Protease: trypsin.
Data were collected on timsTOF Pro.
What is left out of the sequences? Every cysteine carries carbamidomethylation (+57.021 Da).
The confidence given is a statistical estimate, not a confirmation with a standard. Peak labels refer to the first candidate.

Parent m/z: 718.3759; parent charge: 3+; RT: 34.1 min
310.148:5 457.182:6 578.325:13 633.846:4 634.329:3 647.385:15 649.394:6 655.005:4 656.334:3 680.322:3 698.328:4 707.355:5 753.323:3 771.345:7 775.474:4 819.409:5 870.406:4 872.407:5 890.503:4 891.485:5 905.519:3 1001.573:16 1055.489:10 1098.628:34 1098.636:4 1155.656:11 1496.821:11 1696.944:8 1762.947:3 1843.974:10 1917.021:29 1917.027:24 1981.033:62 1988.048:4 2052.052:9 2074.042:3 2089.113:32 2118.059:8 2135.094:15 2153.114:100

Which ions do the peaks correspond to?
y5 = 647.385, y6 +K = 775.474, y8 +PE = 1001.573, y9 +P = 1098.628, y10 +G = 1155.656, y10++ = 578.325, y13 +NVQ = 1496.821, y15 +TV = 1696.944, y16 +M[+15.9949] = 1843.974, y17 +H = 1981.033, y18 +A = 2052.052, b3 +TAH = 310.148, b4 +M[+15.9949] = 457.182, b7 +TVN = 771.345, b8 +V = 870.406, b10 +QG = 1055.489, y11-NH3++ = 633.846, y17-CH4SO = 1917.027, b7-H2O = 753.323, prec = 2153.114

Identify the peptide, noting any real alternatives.
TAHM[+15.9949]TVNVQGPPEKPVIYR, confident

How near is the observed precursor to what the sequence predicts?
Error -1.9 ppm vs. calculated m/z 718.3772.

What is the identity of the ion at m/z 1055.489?
m/z 1055.489 is b10: the first 10 residues (TAHMTVNVQG), charge 1+.